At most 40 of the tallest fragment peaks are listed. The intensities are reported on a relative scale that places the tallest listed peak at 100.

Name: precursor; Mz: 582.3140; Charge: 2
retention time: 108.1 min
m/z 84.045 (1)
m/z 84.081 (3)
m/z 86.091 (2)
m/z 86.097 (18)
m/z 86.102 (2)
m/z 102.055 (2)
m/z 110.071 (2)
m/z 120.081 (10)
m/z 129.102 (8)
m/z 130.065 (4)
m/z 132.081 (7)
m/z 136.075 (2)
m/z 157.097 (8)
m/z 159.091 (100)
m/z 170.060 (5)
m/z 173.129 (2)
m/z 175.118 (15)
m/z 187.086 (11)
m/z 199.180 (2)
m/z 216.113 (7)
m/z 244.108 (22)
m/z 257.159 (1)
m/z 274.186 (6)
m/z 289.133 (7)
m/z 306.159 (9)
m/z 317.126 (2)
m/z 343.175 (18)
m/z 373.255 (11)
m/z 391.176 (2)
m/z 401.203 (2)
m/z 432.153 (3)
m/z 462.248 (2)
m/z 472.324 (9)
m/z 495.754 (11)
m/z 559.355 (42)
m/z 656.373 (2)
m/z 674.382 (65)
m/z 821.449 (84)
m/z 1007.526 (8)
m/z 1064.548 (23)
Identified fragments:
- 175.118: y1
- 274.186: y2
- 373.255: y3
- 472.324: y4
- 559.355: y5
- 674.382: y6
- 821.449: y7
- 1007.526: y8
- 1064.548: y9
- 157.097: b2
- 343.175: b3
- 257.159: y2-NH3
- 656.373: y6-H2O
- 495.754: y8-NH3 2+
- 129.102: a2
- 216.113: internal-GW-CO
- 244.108: internal-GW
- 391.176: internal-GWF
- 401.203: internal-DSVV
- 120.081: imm(F)
- 159.091: imm(W)
What it could be: {"VGWFDSVVVR": "secure, 99%"}
Modified residues: none
Elemental formula: C55H82N14O14
Calculated mass: 1162.6135 Da
Precursor error: -0.0 ppm
Bond coverage: 9 of 9
Protein match: Adenylosuccinate synthetase (purA, A0ABM5M3I2)
Location: 306-315
Organism: Bacillus atrophaeus
Observed mass: 1162.613 Da
Residues the ladder does not order: none

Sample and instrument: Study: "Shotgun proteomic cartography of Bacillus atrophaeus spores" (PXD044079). Organism(s): Bacillus atrophaeus ATCC 9372. Recorded for this sample: strain: ATCC 9372; material: spores; extract: SDS-PAGE single band, trypsin digest. The peptides result from digestion with trypsin. Acquired on Q Exactive HF.